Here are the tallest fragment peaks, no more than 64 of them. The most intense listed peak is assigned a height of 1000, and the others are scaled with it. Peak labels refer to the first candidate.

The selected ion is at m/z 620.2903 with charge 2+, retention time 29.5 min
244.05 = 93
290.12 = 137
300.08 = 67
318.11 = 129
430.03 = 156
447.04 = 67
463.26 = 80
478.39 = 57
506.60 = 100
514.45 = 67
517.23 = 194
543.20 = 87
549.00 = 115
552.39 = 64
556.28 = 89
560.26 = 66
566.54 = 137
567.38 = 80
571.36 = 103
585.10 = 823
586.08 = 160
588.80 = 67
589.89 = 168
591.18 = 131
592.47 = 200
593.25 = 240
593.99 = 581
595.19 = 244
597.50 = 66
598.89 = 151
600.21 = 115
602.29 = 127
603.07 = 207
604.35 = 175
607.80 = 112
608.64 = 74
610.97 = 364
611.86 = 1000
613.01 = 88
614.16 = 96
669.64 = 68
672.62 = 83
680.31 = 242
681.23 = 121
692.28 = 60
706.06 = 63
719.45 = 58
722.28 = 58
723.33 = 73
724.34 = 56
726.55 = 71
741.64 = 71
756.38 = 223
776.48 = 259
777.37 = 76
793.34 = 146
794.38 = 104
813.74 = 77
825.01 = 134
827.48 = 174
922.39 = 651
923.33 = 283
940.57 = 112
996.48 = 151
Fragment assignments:
  922.39 y8
  610.97 precursor-H2O++
  923.33 y8 isotope
  680.31 y6
  517.23 y5
  996.48 b8
  793.34 y7
  290.12 a2
  318.11 b2
  681.23 y6 isotope
  244.05 y2
  723.33 b5
  300.08 b2-H2O
  447.04 b3
  560.26 b4
Candidates:
  WMELYSGEPK (99%)
Mods: none
Molecular formula: C57H82N12O17S
Theoretical neutral mass: 1238.5642 Da
Intensity explained: 27%
Order not shown by the fragments: W1-M2, S6-E8, P9-K10

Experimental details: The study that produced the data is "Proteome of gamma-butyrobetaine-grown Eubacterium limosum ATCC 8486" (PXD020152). The sample was taken from Eubacterium limosum. Sample conditions: strain: ATCC 8486; genome: CP019962.1; material: cells; treatment: gamma-butyrobetaine as growth substrate; dose: 50 mM; medium: defined anaerobic low salt medium. Digestion was done with trypsin. The measurements were made on Orbitrap Fusion. MS2 resolution: low (0.5 m/z tolerance).